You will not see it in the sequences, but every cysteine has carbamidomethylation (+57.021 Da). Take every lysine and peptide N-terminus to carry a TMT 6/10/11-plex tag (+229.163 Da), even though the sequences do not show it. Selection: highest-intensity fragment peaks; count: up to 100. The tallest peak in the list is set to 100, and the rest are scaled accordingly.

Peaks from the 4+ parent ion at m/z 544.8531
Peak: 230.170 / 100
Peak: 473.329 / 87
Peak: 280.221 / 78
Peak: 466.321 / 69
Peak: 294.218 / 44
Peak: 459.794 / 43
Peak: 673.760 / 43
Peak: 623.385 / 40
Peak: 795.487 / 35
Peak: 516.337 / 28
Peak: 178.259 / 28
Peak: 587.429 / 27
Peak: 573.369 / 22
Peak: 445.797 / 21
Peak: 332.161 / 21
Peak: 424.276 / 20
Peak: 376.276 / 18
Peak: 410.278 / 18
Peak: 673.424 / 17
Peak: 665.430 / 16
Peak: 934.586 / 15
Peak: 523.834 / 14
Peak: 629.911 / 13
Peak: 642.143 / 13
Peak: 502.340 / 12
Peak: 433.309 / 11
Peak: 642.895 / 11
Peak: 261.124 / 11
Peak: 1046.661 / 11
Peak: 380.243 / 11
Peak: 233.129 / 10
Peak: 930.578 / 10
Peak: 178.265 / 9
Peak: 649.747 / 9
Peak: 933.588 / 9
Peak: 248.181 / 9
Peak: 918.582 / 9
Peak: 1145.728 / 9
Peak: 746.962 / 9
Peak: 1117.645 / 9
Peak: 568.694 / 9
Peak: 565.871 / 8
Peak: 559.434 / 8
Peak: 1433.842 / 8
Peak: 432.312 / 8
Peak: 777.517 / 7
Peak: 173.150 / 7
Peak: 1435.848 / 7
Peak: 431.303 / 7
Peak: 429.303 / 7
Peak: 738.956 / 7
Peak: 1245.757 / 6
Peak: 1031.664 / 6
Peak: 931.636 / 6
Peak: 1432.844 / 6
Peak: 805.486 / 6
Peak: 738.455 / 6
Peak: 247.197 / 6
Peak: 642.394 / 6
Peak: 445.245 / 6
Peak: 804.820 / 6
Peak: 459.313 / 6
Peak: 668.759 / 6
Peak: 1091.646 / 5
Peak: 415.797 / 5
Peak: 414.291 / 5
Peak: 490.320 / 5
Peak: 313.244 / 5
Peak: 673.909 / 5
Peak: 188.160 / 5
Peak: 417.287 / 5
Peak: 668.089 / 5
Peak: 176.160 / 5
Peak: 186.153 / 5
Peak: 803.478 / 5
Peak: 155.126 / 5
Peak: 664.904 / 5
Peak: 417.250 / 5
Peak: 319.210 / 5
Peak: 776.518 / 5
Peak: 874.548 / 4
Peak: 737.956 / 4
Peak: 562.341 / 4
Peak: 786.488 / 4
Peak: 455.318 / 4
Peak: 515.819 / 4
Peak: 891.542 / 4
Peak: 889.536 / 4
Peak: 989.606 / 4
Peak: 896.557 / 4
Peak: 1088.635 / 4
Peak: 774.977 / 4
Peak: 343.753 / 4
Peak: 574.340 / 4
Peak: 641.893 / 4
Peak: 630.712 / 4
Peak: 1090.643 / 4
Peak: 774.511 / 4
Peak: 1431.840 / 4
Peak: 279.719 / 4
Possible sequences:
* KPYAIVDTKPK 0.99
Modified residues: only the fixed ones | Calculated monoisotopic mass: 2175.3803 Da | Precursor error: +1.4 ppm | Intensity explained: 58% | Cleavages seen: 10 of 10 | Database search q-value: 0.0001
Peak annotations:
mz,ion
230.170,tag ion
233.129,int(PY-CO)
261.124,int(PY)
294.218,b1++
332.161,int(PYA)
376.276,y1
415.797,y3++
424.276,b3++
445.245,int(PYAI)
455.318,y2-H2O
459.313,int(TK)
459.794,b4++
466.321,y4++
473.329,y2
516.337,b5++
523.834,y5++
559.434,a1
565.871,b6++
568.694,b9+++
573.369,y6++
574.340,int(DTK)
587.429,b1
623.385,b7++
629.911,y7++
664.904,b8-H2O++
665.430,y8++
673.909,b8++
737.956,y9-H2O++
738.455,y9-NH3++
738.956,y9-NH3++ 13C
746.962,y9++
786.488,y10-H2O++
795.487,y10++
918.582,b4
931.636,y4
1031.664,b5
1046.661,y5
1145.728,y6
1245.757,b7

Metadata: Species of origin: Cricetulus griseus. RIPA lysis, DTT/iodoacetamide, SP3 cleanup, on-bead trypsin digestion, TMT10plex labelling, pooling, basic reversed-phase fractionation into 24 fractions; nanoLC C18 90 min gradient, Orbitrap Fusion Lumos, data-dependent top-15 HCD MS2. Recorded for this sample: tmt channels: CHO-K1-IgG cells, CHL-YN-IgG cells, lung tissue (triplicates); fraction: 24. Digested with trypsin. Precursors were fragmented using HCD; instrument: Orbitrap Fusion Lumos.